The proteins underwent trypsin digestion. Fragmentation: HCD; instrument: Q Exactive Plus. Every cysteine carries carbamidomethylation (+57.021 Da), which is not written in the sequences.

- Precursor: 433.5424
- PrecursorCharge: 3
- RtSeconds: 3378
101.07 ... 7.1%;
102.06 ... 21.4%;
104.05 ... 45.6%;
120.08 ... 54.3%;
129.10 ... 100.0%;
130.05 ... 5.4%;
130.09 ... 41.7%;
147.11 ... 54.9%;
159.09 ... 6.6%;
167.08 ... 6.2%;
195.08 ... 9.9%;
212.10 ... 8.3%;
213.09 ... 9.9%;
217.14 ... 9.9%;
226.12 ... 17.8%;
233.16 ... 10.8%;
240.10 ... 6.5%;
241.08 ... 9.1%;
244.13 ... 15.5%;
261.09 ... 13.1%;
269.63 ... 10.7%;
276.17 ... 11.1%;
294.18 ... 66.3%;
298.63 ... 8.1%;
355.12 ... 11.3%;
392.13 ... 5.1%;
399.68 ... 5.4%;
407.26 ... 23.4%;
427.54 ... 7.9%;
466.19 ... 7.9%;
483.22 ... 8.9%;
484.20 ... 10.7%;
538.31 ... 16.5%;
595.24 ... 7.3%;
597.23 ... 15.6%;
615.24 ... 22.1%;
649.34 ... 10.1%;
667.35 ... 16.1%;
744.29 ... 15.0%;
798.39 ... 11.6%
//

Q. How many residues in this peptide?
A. 10 amino acid residues.

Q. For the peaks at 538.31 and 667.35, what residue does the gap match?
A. Gap 129.04: glutamate (E), residue mass 129.04.

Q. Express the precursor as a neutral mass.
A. Computed: 1297.605 Da. Method: (m/z − 1.00728) × 3.

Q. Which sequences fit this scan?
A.
#1 QEDKMEMLFK [very strong, 99%]

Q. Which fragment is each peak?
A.
| m/z | ion |
|---|---|
| 129.10 | y1-H2O+ |
| 294.18 | y2+ |
| 147.11 | y1+ |
| 120.08 | imm F |
| 104.05 | imm M |
| 130.09 | y1-NH3+ |
| 407.26 | y3+ |
| 615.24 | b5-NH3+ |
| 102.06 | imm E |
| 538.31 | y4+ |
| 667.35 | y5+ |
| 244.13 | int DK |
| 744.29 | b6-NH3+ |
| 261.09 | int ME |
| 798.39 | y6+ |
| 355.12 | b3-H2O+ |
| 276.17 | y2-H2O+ |
| 484.20 | b4-NH3+ |
| 649.34 | y5-H2O+ |
| 241.08 | b2-NH3+ |
| 483.22 | b4-H2O+ |
| 427.54 | precursor-H2O+++ |
| 101.07 | a1+ |
| 240.10 | b2-H2O+ |
| 392.13 | int MEM |

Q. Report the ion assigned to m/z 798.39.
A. The peak at m/z 798.39 is y6+: the last 6 residues (MEMLFK), charge 1+.